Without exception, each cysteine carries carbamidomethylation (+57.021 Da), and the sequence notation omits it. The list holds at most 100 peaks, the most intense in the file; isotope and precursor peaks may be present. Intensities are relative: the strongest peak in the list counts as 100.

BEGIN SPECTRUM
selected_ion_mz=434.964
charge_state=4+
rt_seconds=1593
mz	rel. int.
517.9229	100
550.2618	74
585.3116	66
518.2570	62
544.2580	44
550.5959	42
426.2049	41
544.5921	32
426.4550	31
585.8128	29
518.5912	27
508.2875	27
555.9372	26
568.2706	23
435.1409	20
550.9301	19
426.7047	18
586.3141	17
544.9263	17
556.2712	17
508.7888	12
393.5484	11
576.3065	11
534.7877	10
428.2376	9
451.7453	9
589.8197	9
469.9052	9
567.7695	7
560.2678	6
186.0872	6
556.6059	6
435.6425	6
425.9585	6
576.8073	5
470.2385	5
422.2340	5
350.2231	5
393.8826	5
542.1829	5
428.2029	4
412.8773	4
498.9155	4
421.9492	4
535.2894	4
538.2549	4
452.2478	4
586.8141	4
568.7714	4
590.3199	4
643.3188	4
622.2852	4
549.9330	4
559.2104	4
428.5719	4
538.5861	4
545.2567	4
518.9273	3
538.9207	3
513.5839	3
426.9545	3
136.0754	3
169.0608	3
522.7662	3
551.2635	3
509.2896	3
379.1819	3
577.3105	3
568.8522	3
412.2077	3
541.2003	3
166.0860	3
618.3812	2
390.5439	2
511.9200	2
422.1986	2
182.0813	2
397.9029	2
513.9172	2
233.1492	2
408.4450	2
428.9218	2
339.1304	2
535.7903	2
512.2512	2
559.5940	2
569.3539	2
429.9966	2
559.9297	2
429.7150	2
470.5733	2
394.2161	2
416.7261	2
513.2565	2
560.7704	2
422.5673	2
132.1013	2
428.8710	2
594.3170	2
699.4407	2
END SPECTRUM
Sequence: ANGSNDYLAREKVHY, high
Chemical formula: C75H113N23O25; Calculated monoisotopic mass: 1735.8278 Da; Matched intensity: 36%
Labelled peaks:
* 182.0813 = y1
* 451.7453 = y7++
* 508.2875 = y8++
* 589.8197 = y9++
* 393.5484 = y9+++
* 469.9052 = y11+++
* 498.9155 = y12+++
* 517.9229 = y13+++
* 555.9372 = y14+++
* 186.0872 = b2
* 559.2104 = b6
* 169.0608 = b2-NH3
* 541.2003 = b6-H2O
* 542.1829 = b6-NH3
* 136.0754 = Y immonium
* 393.8826 = y9+++ isotope
* 394.2161 = y9+++ 2nd isotope
* 452.2478 = y7++ isotope
* 470.2385 = y11+++ isotope
* 470.5733 = y11+++ 2nd isotope
* 508.7888 = y8++ isotope
* 509.2896 = y8++ 2nd isotope
* 518.2570 = y13+++ isotope
* 518.5912 = y13+++ 2nd isotope
* 518.9273 = y13+++ 3rd isotope
* 556.2712 = y14+++ isotope
* 556.6059 = y14+++ 2nd isotope
* 590.3199 = y9++ isotope

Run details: Sample: Chlamydomonas reinhardtii. Sample conditions: run type: fraction series; strain: UTEX 90; material: whole-cell native extract; treatment: DSSO crosslinking (0.5 mM, 1 hour); extract: size exclusion chromatography fraction of native extract; fraction: SEC fraction 15. Proteolytic enzyme: chymotrypsin. How were the spectra acquired? On Orbitrap Fusion Lumos, using CID.